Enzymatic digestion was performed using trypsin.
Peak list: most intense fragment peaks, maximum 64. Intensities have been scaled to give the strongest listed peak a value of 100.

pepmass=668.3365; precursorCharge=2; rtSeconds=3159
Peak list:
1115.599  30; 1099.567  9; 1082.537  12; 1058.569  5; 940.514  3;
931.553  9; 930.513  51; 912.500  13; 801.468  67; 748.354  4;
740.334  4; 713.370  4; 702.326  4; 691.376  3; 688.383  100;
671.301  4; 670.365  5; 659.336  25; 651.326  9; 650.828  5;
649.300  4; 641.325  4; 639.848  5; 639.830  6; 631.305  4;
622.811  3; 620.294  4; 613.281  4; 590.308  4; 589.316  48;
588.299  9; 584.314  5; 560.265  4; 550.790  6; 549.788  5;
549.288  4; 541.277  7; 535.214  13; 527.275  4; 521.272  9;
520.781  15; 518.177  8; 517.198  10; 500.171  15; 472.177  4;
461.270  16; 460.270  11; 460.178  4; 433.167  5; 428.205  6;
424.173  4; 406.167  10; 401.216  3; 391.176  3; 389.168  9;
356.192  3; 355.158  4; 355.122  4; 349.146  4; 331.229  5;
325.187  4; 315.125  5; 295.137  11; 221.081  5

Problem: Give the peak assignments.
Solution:
ion	m/z
y3	331.229
y4	460.270
y5	589.316
y6	688.383
y7	801.468
y8	930.513
y9	1058.569
y10	1115.599
y11^2	639.830
b4	406.167
b5	535.214
y6-18	670.365
y8-18	912.500
y9-18^2	520.781
y9-17^2	521.272
y10-18^2	549.288
y10-17^2	549.788
y11-17^2	631.305
b5-18	517.198
b5-17	518.177
precursor-18^2	659.336
internal YGQ	349.146

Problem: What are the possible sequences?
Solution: GYGQEIVEELAK (99%)

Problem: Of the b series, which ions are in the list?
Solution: b4 and b5.

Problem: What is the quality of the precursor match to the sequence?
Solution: By calculation the m/z is 668.3432, which means an error of -10.0 ppm.

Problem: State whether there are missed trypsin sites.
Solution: None.